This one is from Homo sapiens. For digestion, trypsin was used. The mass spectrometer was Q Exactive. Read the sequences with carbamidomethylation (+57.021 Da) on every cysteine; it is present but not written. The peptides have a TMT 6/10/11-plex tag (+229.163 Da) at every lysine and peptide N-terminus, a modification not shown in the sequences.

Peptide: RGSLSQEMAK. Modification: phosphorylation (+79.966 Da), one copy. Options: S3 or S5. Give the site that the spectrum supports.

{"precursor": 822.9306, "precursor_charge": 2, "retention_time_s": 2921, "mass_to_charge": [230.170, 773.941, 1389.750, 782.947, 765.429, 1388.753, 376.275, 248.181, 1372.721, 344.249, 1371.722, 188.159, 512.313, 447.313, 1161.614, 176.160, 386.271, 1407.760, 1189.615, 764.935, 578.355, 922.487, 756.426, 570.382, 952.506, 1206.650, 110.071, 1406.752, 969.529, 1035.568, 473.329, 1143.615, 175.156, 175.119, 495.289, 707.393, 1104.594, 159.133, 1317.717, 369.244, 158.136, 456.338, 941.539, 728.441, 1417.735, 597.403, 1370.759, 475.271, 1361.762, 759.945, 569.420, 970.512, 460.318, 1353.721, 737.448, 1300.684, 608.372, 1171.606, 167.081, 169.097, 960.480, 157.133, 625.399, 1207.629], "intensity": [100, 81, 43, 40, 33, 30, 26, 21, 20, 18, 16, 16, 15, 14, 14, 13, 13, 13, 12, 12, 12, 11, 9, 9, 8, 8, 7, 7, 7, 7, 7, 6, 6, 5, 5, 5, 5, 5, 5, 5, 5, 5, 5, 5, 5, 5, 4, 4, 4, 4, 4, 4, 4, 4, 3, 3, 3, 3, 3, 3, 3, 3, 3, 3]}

The modification sits at S3, so the peptide is RGS[Phospho]LSQEMAK. S3, not S5, is consistent with y6+ at 922.487 and y7+ at 1035.568.

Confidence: very strong, 99%
Peak assignments: 230.170 (intact tag), 376.275 (y1+), 386.271 (b1+), 447.313 (y2+), 512.313 (b3-H3PO4+), 578.355 (y3+), 625.399 (b4-H3PO4+), 707.393 (y4+), 773.941 (precursor-H3PO4++), 922.487 (y6+), 969.529 (b7-H3PO4+), 1035.568 (y7+), 1104.594 (y8-H3PO4+), 1161.614 (y9-H3PO4+), 1171.606 (b9-H3PO4+)